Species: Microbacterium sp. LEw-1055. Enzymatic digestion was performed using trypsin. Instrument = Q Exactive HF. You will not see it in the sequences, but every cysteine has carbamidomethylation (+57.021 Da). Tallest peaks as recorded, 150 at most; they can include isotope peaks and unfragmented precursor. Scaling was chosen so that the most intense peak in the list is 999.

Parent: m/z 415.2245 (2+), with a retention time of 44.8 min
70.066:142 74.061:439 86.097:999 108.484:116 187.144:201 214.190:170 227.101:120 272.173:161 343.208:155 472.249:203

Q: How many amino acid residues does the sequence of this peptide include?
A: The peptide has 7 residues.

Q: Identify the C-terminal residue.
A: Arginine (R).

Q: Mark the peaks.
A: 272.173 y2 +PR; 343.208 y3 +A; 472.249 y4 +E; 227.101 b2-H2O; 70.066 P immonium; 74.061 T immonium; 86.097 L/I immonium

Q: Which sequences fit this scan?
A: (+42.01)-TTIEAPR
Confidence in the match: 99%
Alternative assignments: none close

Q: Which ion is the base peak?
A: At m/z 86.097 the ion is L/I immonium, which denotes the immonium ion of leucine or isoleucine.